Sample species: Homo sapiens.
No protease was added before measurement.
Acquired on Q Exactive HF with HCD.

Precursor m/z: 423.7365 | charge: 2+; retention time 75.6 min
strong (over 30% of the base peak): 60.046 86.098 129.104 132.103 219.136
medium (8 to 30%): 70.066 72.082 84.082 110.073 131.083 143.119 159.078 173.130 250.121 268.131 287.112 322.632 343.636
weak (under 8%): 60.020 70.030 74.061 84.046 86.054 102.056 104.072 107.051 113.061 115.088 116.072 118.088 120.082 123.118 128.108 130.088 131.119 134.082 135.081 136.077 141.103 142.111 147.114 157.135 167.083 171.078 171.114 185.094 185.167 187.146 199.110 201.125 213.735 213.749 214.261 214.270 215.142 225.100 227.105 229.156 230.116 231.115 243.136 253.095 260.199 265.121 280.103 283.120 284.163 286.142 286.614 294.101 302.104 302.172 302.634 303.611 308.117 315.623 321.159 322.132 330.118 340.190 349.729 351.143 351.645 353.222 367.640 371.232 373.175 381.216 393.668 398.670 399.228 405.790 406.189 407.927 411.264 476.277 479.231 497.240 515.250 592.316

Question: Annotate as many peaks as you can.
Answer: 132.103 is y1 +L, 219.136 is y2 +S, 159.078 is b2 +SA, 230.116 is b3 +A, 515.250 is b6 +PST, 201.125 is y2-H2O, 497.240 is b6-H2O, 60.046 is a1, 131.083 is a2, 167.083 is int. PS-H2O, 185.094 is int. PS, 187.146 is int. TL-CO, 215.142 is int. TL, 268.131 is int. PST-H2O, 284.163 is int. STL-H2O, 286.142 is int. PST, 302.172 is int. STL, 399.228 is int. PSTL, 70.066 is immonium P, 74.061 is immonium T, 86.098 is immonium L/I

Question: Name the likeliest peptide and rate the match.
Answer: SAAPSTLSL
Probability: 90%

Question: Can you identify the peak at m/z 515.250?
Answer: The peak at m/z 515.250 belongs to b6, i.e. the first 6 residues (SAAPST), charge 1+.